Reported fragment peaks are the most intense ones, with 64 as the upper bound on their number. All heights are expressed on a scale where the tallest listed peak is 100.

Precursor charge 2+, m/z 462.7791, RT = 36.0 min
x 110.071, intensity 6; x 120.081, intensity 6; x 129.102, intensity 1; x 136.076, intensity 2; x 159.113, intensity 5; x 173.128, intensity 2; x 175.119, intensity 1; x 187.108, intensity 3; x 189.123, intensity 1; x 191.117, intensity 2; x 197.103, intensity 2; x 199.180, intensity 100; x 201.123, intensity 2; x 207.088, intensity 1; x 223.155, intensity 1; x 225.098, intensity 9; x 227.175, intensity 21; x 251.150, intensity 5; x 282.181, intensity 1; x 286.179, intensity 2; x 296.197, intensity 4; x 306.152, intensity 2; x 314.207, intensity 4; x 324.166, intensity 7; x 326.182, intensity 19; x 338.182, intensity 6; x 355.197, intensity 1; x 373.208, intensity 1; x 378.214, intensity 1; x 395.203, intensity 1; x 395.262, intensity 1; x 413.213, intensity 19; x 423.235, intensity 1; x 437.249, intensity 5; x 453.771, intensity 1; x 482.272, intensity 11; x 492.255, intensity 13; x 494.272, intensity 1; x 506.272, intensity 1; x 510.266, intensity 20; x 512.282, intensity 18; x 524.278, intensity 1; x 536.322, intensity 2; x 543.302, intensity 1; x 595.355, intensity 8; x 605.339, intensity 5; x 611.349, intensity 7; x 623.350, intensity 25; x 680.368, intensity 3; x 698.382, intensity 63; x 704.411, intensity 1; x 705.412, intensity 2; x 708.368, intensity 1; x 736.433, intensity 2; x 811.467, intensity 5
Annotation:
y2 +LG: 189.123
y3 +H: 326.182
y4 +S: 413.213
y5 +V: 512.282
y6 +V: 611.349
y7 +S: 698.382
y8 +I: 811.467
b2 +LI: 227.175
b3 +S: 314.207
b7: 736.433
y4-H2O: 395.203
y5-H2O: 494.272
y7-H2O: 680.368
b3-H2O: 296.197
b4-H2O: 395.262
a2: 199.180
precursor-H2O++: 453.771
int(SV-CO): 159.113
int(IS-CO): 173.128
int(SV): 187.108
int(SH-CO): 197.103
int(IS): 201.123
int(SH-H2O): 207.088
int(HL-CO): 223.155
int(SH): 225.098
int(HL): 251.150
int(SVV): 286.179
int(VSH-H2O): 306.152
int(VSH): 324.166
int(SHL): 338.182
int(SVVS): 373.208
int(VVSH): 423.235
int(VSHL): 437.249
imm H: 110.071
Match: LISVVSHLG
Match confidence: more likely than not
Competing matches: LISVVSHIG (less likely)
Precursor neutral mass: 923.544 Da

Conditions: Sample details: run type: standard; material: synthetic tryptic peptide pool. Instrument: Orbitrap Fusion ETD, HCD. Source: synthetic peptides.